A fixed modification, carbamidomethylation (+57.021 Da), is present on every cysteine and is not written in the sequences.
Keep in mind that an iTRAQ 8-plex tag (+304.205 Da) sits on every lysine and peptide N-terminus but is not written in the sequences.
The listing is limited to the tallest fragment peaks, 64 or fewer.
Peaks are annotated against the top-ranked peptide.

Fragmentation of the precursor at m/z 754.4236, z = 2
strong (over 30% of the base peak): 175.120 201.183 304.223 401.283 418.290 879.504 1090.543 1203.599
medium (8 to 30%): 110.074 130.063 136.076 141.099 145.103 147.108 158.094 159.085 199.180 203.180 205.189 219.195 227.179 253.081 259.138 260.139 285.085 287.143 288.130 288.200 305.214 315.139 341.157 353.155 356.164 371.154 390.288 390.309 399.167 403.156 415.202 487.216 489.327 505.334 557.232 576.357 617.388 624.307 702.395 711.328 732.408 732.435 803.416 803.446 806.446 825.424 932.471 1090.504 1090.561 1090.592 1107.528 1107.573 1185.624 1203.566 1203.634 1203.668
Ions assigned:
mz,ion
418.29,b1
401.28,y3
175.12,y1
158.09,y1-17
403.16,int. TWD
390.31,a1
1090.56,y9
288.20,y2
803.45,y6
305.21,tag ion
576.36,b3
1107.57,b7
702.40,y5
806.45,b5
505.33,b2
932.47,y7
Suggested sequence: LSAETWDLLR
Conf.: near certain
Formula: C61[13C]7H110N17[15N]O20
Precursor error: -1.5 ppm
Intensity explained: 33%
Cleavages seen: 8 of 9
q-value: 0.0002
Taxon: Rattus norvegicus
Observed mass: 1506.833 Da
Stretches of unproven order: W6-D7

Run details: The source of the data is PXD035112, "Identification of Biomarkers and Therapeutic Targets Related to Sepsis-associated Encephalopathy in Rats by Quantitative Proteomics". Organism: Rattus norvegicus. Experimental condition: strain: Sprague-Dawley; material: whole brain tissue; time: 24 h after surgery; mixed groups: cecal ligation and puncture sepsis and sham surgery. Protease used: trypsin. Acquisition instrument: TripleTOF 5600.